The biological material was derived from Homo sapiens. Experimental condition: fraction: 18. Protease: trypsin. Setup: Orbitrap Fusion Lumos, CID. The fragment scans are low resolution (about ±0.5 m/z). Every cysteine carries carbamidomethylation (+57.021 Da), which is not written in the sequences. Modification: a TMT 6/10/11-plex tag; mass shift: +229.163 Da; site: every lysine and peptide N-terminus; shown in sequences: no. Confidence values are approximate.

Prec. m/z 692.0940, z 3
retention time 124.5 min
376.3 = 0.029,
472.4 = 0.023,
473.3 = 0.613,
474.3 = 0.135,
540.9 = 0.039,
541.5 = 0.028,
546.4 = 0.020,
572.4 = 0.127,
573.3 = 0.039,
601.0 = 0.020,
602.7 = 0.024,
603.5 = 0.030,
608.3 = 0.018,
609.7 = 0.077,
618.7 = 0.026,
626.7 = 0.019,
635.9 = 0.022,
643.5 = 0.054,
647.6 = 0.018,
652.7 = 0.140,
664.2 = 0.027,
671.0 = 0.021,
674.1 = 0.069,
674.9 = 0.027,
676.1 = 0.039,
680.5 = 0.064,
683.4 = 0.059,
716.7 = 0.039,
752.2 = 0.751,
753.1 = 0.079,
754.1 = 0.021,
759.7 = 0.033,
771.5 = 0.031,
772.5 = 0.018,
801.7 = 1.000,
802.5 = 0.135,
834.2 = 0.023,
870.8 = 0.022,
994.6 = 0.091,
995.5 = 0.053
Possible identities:
1) AGPPSEILPLVQAVPK (90%)
Bonds covered: 7 of 15
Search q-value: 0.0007
Source protein: ATP-binding cassette sub-family C member 10 (ABCC10, Q5T3U5)
Organism: Homo sapiens
Measured neutral mass: 2073.260 Da
Residues the ladder does not order: A1-L8, L10-V11
Assignments: 801.7 b14^2; 752.2 b13^2; 473.3 y2; 652.7 b11^2; 474.3 y2+i; 572.4 y3; 994.6 b8; 643.5 y4; 995.5 b8+i; 540.9 y8^2; 573.3 y3+i; 771.5 y5; 376.3 y1; 546.4 b9^2; 772.5 y5+i